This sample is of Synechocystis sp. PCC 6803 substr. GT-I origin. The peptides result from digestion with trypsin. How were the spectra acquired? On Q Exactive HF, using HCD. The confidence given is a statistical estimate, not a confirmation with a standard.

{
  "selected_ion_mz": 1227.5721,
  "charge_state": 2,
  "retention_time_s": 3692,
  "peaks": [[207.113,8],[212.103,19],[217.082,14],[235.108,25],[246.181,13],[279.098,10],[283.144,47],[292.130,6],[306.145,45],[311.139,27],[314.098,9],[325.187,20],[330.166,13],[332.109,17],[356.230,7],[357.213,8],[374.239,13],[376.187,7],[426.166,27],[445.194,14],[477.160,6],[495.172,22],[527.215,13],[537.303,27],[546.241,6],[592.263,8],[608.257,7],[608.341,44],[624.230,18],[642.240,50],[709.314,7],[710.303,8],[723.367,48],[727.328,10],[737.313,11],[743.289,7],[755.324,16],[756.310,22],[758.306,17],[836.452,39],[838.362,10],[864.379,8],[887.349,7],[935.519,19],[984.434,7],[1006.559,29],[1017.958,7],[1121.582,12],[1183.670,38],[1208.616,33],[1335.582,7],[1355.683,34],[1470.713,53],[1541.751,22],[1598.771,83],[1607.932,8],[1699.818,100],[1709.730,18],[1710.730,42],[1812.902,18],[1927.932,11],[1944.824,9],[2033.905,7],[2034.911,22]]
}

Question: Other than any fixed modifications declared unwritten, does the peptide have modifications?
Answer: No modifications to list.

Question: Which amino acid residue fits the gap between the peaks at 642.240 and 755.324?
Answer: The gap amounts to 113.084; the matching residue is leucine or isoleucine (L/I) at residue mass 113.084.

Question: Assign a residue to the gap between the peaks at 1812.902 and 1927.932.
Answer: The separation is 115.030, consistent with aspartate (D) at residue mass 115.027.

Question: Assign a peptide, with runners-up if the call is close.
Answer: FYDTDITGADFSDAVIDAYQVK 99%

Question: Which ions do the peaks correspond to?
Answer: 246.181 is y2 +VK | 374.239 is y3 +Q | 537.303 is y4 +Y | 608.341 is y5 +A | 723.367 is y6 +D | 836.452 is y7 +I | 935.519 is y8 +V | 1006.559 is y9 +A | 1121.582 is y10 +D | 1208.616 is y11 +S | 1355.683 is y12 +F | 1470.713 is y13 +D | 1541.751 is y14 +A | 1598.771 is y15 +G | 1699.818 is y16 +T | 1812.902 is y17 +I | 1927.932 is y18 +D | 311.139 is b2 +FY | 426.166 is b3 +D | 527.215 is b4 +T | 642.240 is b5 +D | 755.324 is b6 +I | 984.434 is b9 +TGA | 356.230 is y3-H2O | 357.213 is y3-NH3 | 624.230 is b5-H2O | 737.313 is b6-H2O | 838.362 is b7-H2O | 283.144 is a2 | 727.328 is a6 | 207.113 is int(FS-CO) | 217.082 is int(DT) | 235.108 is int(FS) | 279.098 is int(YD) | 292.130 is int(YQ) | 314.098 is int(DTD-H2O) | 330.166 is int(TDI) | 332.109 is int(DTD) | 445.194 is int(DTDI) | 495.172 is int(YDTD)

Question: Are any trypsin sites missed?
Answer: None present.

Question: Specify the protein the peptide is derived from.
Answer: Sll0301 protein (sll0301, Q55531), residues 124 to 145.

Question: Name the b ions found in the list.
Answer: b2, b3, b4, b5, b6 and b9.